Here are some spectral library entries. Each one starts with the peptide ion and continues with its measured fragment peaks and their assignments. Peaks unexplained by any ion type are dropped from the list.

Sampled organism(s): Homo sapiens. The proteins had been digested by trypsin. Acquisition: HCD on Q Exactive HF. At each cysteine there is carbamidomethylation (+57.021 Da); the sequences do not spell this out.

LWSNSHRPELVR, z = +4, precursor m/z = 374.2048
110.072 23 imm. H
112.087 7 imm. R-NH3
158.092 5 y1-NH3
159.092 100 imm. W
175.119 43 y1
202.082 7 int(SN)
272.176 10 a2
274.186 5 y2
302.847 6 y7^3+
307.187 5 y5^2+
331.857 5 y8^3+
385.238 13 y6^2+
387.270 11 y3
398.882 6 y10^3+
445.252 4 y7-NH3^2+
453.767 24 y7^2+
488.772 5 y8-NH3^2+
497.283 38 y8^2+
516.315 4 y4
545.795 9 y9-NH3^2+
554.304 38 y9^2+
588.812 7 y10-H2O^2+
589.311 16 y10-NH3^2+
597.820 94 y10^2+
613.365 41 y5
752.435 5 y6-NH3
Assignment confidence: firm, 99%